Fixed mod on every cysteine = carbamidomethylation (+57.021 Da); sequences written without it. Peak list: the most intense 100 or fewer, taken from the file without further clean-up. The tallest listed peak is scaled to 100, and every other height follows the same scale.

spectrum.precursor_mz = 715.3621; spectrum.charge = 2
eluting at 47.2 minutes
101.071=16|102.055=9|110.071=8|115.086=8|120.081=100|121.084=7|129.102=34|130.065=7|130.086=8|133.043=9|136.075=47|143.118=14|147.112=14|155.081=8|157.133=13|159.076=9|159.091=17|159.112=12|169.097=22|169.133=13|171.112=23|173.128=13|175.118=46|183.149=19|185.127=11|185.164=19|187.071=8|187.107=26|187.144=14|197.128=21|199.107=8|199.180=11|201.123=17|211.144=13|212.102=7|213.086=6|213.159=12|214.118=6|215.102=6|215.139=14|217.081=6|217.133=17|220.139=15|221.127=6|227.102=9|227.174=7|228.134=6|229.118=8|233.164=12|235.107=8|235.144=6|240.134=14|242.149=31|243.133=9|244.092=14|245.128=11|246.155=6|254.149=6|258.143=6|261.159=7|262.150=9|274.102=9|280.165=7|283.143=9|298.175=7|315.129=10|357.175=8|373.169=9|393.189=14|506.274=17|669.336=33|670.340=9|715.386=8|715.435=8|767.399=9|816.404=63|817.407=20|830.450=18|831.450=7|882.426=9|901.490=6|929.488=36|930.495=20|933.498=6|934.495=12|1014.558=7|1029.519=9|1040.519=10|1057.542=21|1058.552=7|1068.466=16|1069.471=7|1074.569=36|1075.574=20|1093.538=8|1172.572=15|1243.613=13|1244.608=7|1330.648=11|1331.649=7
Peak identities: 175.118 y1+ +R, 262.150 y2+ +S, 393.189 y3+ +M, 506.274 y4+ +L, 669.336 y5+ +Y, 816.404 y6+ +F, 929.488 y7+ +L, 1057.542 y8+ +Q, 1172.572 y9+ +D, 1243.613 y10+ +A, 1330.648 y11+ +S, 187.107 b2+ +VS, 258.143 b3+ +A, 373.169 b4+ +D, 1040.519 y8-NH3+, 169.097 b2-H2O+, 240.134 b3-H2O+, 159.112 a2+, 274.102 internal SAD, 315.129 internal ADQ, 357.175 internal DQL, 101.071 imm. Q, 120.081 imm. F, 136.075 imm. Y, 121.084 imm. F isotope, 670.340 y5+ isotope, 817.407 y6+ isotope, 930.495 y7+ isotope, 1058.552 y8+ isotope, 1244.608 y10+ isotope, 1331.649 y11+ isotope
What it could be:
  VSADQLFYLMSR: 0.99
Molecular formula: C64H100N16O19S; Matched intensity: 45%; Observed mass: 1428.710 Da

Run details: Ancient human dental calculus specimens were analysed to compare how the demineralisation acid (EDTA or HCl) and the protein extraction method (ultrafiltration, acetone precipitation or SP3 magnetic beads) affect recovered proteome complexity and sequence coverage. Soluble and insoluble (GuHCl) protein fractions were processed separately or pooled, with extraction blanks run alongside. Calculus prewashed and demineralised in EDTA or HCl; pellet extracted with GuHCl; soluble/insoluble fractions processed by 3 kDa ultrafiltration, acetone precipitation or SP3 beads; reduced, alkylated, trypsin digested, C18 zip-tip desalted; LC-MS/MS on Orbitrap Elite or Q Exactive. Experimental condition: organism: Homo sapiens; material: ancient dental calculus; protein fraction: insoluble (GuHCl). The proteins underwent trypsin digestion.